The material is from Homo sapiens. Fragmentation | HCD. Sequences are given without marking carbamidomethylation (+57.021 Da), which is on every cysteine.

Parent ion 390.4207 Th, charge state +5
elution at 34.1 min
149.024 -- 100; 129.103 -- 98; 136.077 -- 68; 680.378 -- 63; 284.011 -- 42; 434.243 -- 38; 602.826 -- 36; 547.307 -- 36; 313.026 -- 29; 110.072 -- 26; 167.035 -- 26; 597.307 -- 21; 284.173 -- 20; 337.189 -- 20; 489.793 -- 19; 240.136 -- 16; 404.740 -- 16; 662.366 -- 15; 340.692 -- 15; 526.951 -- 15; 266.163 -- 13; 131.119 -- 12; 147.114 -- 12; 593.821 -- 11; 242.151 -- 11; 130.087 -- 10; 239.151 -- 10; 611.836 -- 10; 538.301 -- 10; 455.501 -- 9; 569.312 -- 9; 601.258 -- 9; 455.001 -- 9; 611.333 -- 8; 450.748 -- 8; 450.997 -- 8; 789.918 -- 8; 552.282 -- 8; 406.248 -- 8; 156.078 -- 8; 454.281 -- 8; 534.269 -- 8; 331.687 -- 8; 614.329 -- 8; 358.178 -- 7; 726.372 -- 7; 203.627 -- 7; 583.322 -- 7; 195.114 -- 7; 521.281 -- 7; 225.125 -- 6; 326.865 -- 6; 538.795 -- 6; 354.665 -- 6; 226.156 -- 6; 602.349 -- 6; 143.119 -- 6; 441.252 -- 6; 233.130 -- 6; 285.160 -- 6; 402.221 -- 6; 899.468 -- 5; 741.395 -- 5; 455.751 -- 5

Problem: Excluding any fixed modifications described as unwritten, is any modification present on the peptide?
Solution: No, none to report.

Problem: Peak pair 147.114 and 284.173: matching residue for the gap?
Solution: The peaks are 137.059 apart, matching histidine (H) with residue mass 137.059.

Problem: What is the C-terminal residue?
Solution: K, lysine.

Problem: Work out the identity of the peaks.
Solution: 147.114 -> y(1) +K; 284.173 -> y(2) +H; 454.281 -> y(4) +GI; 583.322 -> y(5) +E; 195.114 -> y(5)^3; 680.378 -> y(6) +P; 340.692 -> y(6)^2; 404.740 -> y(7)^2 +K; 489.793 -> y(9)^2 +GL; 326.865 -> y(9)^3; 547.307 -> y(10)^2 +D; 611.333 -> y(11)^2 +Q; 741.395 -> y(13)^2 +PY; 789.918 -> y(14)^2 +P; 526.951 -> y(14)^3; 242.151 -> b(2) +LQ; 129.103 -> y(1)-18; 130.087 -> y(1)-17; 266.163 -> y(2)-18; 662.366 -> y(6)-18; 331.687 -> y(6)-18^2; 538.301 -> y(10)-18^2; 538.795 -> y(10)-17^2; 602.826 -> y(11)-17^2; 225.125 -> b(2)-17; 226.156 -> int. KP; 358.178 -> int. PPY; 534.269 -> int. PEGIH; 110.072 -> immonium H; 136.077 -> immonium Y; 611.836 -> y(11)^2 M+1

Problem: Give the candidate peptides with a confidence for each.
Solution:
  LQKPPYQDGLKPEGIHK (confidence 99%)

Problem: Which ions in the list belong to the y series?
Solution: y1, y2, y4, y5, y6, y7, y9, y10, y11, y13 and y14.

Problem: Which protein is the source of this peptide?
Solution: Calreticulin-3 (CALR3, Q96L12), residues 256 to 272.

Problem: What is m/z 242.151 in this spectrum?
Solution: m/z: 242.151 | Ion: b(2) | Description: the first 2 residues (LQ), charge 1+

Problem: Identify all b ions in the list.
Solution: b2.